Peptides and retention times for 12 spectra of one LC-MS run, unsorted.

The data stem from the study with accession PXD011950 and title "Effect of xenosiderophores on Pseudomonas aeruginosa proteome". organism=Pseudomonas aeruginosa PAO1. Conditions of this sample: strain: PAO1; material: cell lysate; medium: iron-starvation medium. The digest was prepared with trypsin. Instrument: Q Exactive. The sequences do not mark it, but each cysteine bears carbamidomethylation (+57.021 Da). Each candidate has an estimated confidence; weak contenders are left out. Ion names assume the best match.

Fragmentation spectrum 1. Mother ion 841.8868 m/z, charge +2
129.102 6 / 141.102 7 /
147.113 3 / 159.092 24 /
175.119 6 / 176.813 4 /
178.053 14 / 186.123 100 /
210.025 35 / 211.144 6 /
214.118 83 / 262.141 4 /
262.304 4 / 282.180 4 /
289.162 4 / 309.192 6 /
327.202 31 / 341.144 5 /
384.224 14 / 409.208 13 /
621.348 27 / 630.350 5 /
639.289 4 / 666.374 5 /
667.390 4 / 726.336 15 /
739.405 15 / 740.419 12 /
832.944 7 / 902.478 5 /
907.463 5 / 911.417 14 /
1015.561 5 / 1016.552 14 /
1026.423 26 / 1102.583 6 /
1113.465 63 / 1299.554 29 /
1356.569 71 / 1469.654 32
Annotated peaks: 147.113 -> y1, 262.141 -> y2, 409.208 -> y3, 726.336 -> y6, 911.417 -> y8, 1113.465 -> y10, 1299.554 -> y11, 1356.569 -> y12, 1469.654 -> y13, 214.118 -> b2, 327.202 -> b3, 384.224 -> b4, 129.102 -> y1-H2O, 309.192 -> b3-H2O, 186.123 -> a2, 159.092 -> Imm-W
Top candidate: NVLGWSDANSTEFDK (confidence 99%)
tR = 99.5 min

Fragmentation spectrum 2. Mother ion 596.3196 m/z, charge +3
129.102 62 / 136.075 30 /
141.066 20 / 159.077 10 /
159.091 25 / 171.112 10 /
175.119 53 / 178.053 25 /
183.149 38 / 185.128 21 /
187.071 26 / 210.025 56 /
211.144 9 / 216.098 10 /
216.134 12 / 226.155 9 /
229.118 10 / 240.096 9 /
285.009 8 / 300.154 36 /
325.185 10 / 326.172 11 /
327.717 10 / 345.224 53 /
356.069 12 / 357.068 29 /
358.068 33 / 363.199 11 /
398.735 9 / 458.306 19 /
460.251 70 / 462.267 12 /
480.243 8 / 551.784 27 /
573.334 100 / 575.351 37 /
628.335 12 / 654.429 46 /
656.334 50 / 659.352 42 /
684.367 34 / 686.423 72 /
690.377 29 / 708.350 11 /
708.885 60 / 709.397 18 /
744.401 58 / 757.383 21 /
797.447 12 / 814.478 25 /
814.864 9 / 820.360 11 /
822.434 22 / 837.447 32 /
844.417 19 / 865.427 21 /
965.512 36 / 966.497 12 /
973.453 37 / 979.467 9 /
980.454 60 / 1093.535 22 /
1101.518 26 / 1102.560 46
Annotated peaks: 175.119 -> y1, 363.199 -> y3, 462.267 -> y4, 575.351 -> y5, 690.377 -> y6, 837.447 -> y7, 965.512 -> y8, 1102.560 -> y9, 551.784 -> y9²⁺, 659.352 -> y11²⁺, 708.885 -> y12²⁺, 744.401 -> y13²⁺, 187.071 -> b2, 300.154 -> b3, 159.077 -> a2
Top candidate: ADLAVSKHQFDIVSTR (confidence 99%)
tR = 97.2 min

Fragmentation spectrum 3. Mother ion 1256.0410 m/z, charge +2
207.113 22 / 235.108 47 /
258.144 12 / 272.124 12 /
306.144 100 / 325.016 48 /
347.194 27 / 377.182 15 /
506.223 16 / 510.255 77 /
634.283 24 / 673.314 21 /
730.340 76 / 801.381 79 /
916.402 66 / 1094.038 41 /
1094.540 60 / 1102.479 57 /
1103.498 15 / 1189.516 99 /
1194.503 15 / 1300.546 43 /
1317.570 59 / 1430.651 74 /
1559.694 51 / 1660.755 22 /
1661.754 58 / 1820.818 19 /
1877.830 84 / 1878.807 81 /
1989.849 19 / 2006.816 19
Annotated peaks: 347.194 -> y3, 510.255 -> y4, 673.314 -> y5, 730.340 -> y6, 801.381 -> y7, 916.402 -> y8, 1102.479 -> y9, 1189.516 -> y10, 1317.570 -> y11, 1430.651 -> y12, 1559.694 -> y13, 1660.755 -> y14, 235.108 -> b2, 306.144 -> b3, 377.182 -> b4, 506.223 -> b5, 634.283 -> b6, 1194.503 -> b11, 258.144 -> y2-H2O, 1300.546 -> y11-NH3, 207.113 -> a2, 272.124 -> internal AAE
Top candidate: AYAAEQGCTELQSWDAGYYAEK (confidence 99%)
tR = 105.0 min

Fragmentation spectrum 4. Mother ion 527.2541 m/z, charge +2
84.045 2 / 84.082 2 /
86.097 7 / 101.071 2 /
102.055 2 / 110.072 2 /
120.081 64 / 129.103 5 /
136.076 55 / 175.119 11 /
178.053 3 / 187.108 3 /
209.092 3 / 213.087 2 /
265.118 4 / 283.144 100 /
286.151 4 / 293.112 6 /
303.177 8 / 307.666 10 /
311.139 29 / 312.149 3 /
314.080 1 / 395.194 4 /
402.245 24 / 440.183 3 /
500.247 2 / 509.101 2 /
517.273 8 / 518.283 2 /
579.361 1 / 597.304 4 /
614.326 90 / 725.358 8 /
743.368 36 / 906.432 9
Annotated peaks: 175.119 -> y1, 303.177 -> y2, 402.245 -> y3, 517.273 -> y4, 614.326 -> y5, 307.666 -> y5²⁺, 743.368 -> y6, 906.432 -> y7, 311.139 -> b2, 440.183 -> b3, 286.151 -> y2-NH3, 500.247 -> y4-NH3, 597.304 -> y5-NH3, 725.358 -> y6-H2O, 283.144 -> a2, 213.087 -> internal PD, 265.118 -> internal YE-CO, 293.112 -> internal YE, 84.045 -> Imm-E-H2O, 101.071 -> Imm-Q, 102.055 -> Imm-E, 120.081 -> Imm-F, 136.076 -> Imm-Y
Top candidate: FYEPDVQR (confidence 99%)
tR = 65.2 min

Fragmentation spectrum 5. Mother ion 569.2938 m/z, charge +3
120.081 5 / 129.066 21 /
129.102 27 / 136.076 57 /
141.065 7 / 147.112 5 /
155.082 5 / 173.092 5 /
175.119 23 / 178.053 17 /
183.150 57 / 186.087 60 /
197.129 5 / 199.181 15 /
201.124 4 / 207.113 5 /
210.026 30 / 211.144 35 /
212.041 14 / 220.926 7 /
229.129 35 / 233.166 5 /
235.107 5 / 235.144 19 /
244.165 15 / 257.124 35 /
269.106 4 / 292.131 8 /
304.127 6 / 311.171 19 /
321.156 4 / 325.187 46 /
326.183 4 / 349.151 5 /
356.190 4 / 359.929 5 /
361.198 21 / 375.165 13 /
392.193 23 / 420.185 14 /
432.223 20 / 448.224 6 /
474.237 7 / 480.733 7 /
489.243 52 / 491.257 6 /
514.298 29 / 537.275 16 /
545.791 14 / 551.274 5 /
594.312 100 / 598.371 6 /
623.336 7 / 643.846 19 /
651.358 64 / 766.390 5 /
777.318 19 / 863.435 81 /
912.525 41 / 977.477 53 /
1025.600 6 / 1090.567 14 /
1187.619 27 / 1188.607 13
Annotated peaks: 175.119 -> y1, 514.298 -> y4, 651.358 -> y5, 326.183 -> y5²⁺, 766.390 -> y6, 863.435 -> y7, 432.223 -> y7²⁺, 977.477 -> y8, 489.243 -> y8²⁺, 1090.567 -> y9, 545.791 -> y9²⁺, 1187.619 -> y10, 594.312 -> y10²⁺, 643.846 -> y11²⁺, 129.066 -> b2, 186.087 -> b3, 257.124 -> b4, 420.185 -> b5, 480.733 -> y8-NH3²⁺, 537.275 -> y9-NH3²⁺, 229.129 -> a4, 392.193 -> a5, 183.150 -> internal PI-CO, 197.129 -> internal VP, 207.113 -> internal AY-CO, 211.144 -> internal PI, 235.107 -> internal AY, 292.131 -> internal GAY, 325.187 -> internal PIN, 349.151 -> internal GGAY, 136.076 -> Imm-Y
Top candidate: AGGAYVPINPDHPLER (confidence 99%)
tR = 84.8 min

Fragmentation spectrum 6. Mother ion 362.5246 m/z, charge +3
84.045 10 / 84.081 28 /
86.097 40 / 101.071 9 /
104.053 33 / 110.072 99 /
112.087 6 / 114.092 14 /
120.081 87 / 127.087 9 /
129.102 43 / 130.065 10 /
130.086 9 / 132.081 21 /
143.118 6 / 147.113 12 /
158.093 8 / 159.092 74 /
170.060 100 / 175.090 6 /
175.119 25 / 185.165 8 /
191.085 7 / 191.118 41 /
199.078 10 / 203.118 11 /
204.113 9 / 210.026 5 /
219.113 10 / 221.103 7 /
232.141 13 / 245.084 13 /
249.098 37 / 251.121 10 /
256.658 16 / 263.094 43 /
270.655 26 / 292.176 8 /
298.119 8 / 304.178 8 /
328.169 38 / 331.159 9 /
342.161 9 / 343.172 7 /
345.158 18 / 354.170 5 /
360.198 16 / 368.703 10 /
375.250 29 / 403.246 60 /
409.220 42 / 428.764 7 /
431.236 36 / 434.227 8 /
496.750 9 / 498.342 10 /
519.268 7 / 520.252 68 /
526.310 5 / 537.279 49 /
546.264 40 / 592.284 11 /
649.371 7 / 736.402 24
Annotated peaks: 175.119 -> y1, 232.141 -> y2, 360.198 -> y3, 431.236 -> y4, 546.264 -> y5, 342.161 -> y6²⁺, 304.178 -> b2, 403.246 -> b3, 270.655 -> b4²⁺, 328.169 -> b5²⁺, 158.093 -> y1-NH3, 343.172 -> y3-NH3, 375.250 -> a3, 84.045 -> Imm-Q-NH3, 101.071 -> Imm-Q, 110.072 -> Imm-H, 112.087 -> Imm-R-NH3, 120.081 -> Imm-F
Top candidate: RFVHDAQGR (confidence 99%)
tR = 58.2 min

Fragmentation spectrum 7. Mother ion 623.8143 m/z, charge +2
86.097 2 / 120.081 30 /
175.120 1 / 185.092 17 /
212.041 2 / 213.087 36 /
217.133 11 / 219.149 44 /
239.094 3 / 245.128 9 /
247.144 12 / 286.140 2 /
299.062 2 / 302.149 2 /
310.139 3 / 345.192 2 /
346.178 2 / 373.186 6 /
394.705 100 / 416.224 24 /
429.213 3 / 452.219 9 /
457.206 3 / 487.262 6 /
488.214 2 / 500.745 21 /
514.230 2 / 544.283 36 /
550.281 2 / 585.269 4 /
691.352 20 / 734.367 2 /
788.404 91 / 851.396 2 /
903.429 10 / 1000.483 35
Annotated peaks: 175.120 -> y1, 416.224 -> y4, 487.262 -> y5, 544.283 -> y6, 691.352 -> y7, 346.178 -> y7²⁺, 788.404 -> y8, 394.705 -> y8²⁺, 903.429 -> y9, 452.219 -> y9²⁺, 1000.483 -> y10, 500.745 -> y10²⁺, 550.281 -> y11²⁺, 247.144 -> b2, 302.149 -> y3-NH3, 219.149 -> a2, 185.092 -> internal PD-CO, 213.087 -> internal PD, 217.133 -> internal PF-CO, 245.128 -> internal PF, 310.139 -> internal PDP, 373.186 -> internal PFGA, 457.206 -> internal PDPF, 514.230 -> internal PDPFG, 585.269 -> internal PDPFGA, 120.081 -> Imm-F
Top candidate: FVPDPFGAPGSR (confidence 99%)
tR = 94.5 min

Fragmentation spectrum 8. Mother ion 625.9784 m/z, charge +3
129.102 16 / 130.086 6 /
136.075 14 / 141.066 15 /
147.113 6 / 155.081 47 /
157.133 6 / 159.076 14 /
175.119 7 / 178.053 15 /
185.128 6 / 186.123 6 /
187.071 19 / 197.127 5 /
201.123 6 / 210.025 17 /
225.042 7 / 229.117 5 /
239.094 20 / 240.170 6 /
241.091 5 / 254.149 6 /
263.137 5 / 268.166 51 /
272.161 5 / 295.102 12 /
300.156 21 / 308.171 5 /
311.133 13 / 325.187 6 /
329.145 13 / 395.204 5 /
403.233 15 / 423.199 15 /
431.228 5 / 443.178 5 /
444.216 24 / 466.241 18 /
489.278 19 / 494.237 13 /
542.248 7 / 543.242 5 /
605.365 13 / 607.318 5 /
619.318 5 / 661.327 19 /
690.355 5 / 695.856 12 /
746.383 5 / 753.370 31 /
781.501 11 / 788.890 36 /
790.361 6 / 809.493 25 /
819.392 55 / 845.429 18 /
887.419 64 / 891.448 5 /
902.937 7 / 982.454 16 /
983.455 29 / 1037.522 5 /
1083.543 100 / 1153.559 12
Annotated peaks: 175.119 -> y1, 489.278 -> y4, 661.327 -> y6, 790.361 -> y7, 887.419 -> y8, 444.216 -> y8²⁺, 1083.543 -> y10, 695.856 -> y13²⁺, 753.370 -> y14²⁺, 788.890 -> y15²⁺, 845.429 -> y16²⁺, 902.937 -> y17²⁺, 187.071 -> b2, 300.156 -> b3, 159.076 -> a2, 272.161 -> a3, 157.133 -> internal LA-CO, 185.128 -> internal LA, 197.127 -> internal PV, 201.123 -> internal DL-CO, 229.117 -> internal DL, 308.171 -> internal LGH, 423.199 -> internal DLGH
Top candidate: ADLADLGHPVPEGDQSVR (confidence 99%)
tR = 79.9 min

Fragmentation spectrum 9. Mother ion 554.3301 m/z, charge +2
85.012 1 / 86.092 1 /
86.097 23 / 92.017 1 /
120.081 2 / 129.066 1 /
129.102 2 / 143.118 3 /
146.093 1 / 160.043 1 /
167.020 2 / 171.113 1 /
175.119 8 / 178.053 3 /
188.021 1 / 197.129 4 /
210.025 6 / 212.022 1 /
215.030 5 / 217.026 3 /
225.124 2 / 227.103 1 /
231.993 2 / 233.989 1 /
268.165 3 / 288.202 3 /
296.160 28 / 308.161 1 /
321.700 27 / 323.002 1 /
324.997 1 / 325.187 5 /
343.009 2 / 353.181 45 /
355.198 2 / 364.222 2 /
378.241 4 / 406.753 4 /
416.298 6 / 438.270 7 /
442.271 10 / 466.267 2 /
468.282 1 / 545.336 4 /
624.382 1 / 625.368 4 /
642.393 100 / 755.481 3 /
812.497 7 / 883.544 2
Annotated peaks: 175.119 -> y1, 288.202 -> y2, 416.298 -> y3, 545.336 -> y4, 642.393 -> y5, 321.700 -> y5²⁺, 755.481 -> y6, 378.241 -> y6²⁺, 812.497 -> y7, 406.753 -> y7²⁺, 442.271 -> y8²⁺, 225.124 -> b2, 296.160 -> b3, 353.181 -> b4, 466.267 -> b5, 624.382 -> y5-H2O, 625.368 -> y5-NH3, 197.129 -> a2, 268.165 -> a3, 325.187 -> a4, 438.270 -> a5, 129.066 -> internal AG, 143.118 -> internal GL-CO, 171.113 -> internal GL, 227.103 -> internal PE, 355.198 -> internal PEK, 468.282 -> internal LPEK, 86.097 -> Imm-L/I
Top candidate: (pyro)-QLAGLPEKLR (confidence 99%)
tR = 93.6 min

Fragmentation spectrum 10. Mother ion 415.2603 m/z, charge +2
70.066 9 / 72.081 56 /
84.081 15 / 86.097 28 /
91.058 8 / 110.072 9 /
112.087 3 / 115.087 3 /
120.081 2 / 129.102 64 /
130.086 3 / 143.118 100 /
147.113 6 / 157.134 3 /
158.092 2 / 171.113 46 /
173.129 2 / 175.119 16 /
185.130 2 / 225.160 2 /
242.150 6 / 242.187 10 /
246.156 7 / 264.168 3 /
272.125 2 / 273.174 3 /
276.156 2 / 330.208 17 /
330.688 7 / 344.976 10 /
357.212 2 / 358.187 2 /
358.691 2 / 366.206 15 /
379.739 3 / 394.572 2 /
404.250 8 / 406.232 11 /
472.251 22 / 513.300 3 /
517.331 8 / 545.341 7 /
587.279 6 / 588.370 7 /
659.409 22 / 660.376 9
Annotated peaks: 147.113 -> y1, 276.156 -> y2, 404.250 -> y3, 517.331 -> y4, 588.370 -> y5, 659.409 -> y6, 330.208 -> y6²⁺, 379.739 -> y7²⁺, 171.113 -> b2, 242.150 -> b3, 129.102 -> y1-H2O, 130.086 -> y1-NH3, 143.118 -> a2, 157.134 -> internal AL-CO, 185.130 -> internal AL, 242.187 -> internal LK, 72.081 -> Imm-V, 84.081 -> Imm-K-NH3, 86.097 -> Imm-L/I
Top candidate: AVAALKEK (confidence 99%)
tR = 21.5 min

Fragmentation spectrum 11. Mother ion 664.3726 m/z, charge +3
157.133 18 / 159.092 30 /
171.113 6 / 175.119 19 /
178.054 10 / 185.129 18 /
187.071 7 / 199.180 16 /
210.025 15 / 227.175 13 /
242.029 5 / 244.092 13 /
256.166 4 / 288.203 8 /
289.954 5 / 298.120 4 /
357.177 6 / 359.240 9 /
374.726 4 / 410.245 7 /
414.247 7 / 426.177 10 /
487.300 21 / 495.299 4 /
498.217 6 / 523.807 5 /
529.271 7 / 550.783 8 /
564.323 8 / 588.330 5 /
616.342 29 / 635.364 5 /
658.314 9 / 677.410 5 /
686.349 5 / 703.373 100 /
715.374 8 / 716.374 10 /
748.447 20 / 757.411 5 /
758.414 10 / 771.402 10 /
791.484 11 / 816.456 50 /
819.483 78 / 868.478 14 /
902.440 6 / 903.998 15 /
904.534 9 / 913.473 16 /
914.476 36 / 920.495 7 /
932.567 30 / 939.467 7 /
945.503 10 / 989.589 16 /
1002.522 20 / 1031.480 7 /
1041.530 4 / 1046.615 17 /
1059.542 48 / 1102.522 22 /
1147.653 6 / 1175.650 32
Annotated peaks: 175.119 -> y1, 288.203 -> y2, 359.240 -> y3, 487.300 -> y4, 616.342 -> y5, 703.373 -> y6, 816.456 -> y7, 945.503 -> y8, 1002.522 -> y9, 1059.542 -> y10, 868.478 -> y17²⁺, 903.998 -> y18²⁺, 185.129 -> b2, 256.166 -> b3, 677.410 -> b7, 748.447 -> b8, 374.726 -> b8²⁺, 819.483 -> b9, 410.245 -> b9²⁺, 932.567 -> b10, 989.589 -> b11, 495.299 -> b11²⁺, 1046.615 -> b12, 523.807 -> b12²⁺, 1175.650 -> b13, 588.330 -> b13²⁺, 686.349 -> y6-NH3, 1041.530 -> y10-H2O, 157.133 -> a2, 791.484 -> a9, 1147.653 -> a13, 171.113 -> internal LG, 187.071 -> internal GE, 244.092 -> internal GGE, 357.177 -> internal LGGE, 564.323 -> internal PRPAAA
Top candidate: ALAPRPAAALGGELSEQALR (confidence 99%)
tR = 100.8 min

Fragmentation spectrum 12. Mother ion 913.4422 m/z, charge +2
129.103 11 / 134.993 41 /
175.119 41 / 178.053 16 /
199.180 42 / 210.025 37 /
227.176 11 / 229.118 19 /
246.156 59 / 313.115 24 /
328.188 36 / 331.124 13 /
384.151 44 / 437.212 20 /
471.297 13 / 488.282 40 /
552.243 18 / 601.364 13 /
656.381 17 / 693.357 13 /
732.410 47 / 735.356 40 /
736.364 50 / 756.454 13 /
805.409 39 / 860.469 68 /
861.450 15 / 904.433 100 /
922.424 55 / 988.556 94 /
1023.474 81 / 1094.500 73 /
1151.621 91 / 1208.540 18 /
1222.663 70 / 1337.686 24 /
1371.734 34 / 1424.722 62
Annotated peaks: 175.119 -> y1, 246.156 -> y2, 488.282 -> y4, 601.364 -> y5, 732.410 -> y6, 860.469 -> y7, 988.556 -> y8, 1151.621 -> y9, 1222.663 -> y10, 1337.686 -> y11, 1424.722 -> y12, 805.409 -> y14²⁺, 331.124 -> b3, 313.115 -> b3-H2O, 384.151 -> b4-H2O, 904.433 -> precursor-H2O²⁺, 199.180 -> internal IL-CO, 227.176 -> internal IL
Top candidate: ESNASDAYKQMILEAR (confidence 99%)
tR = 95.2 min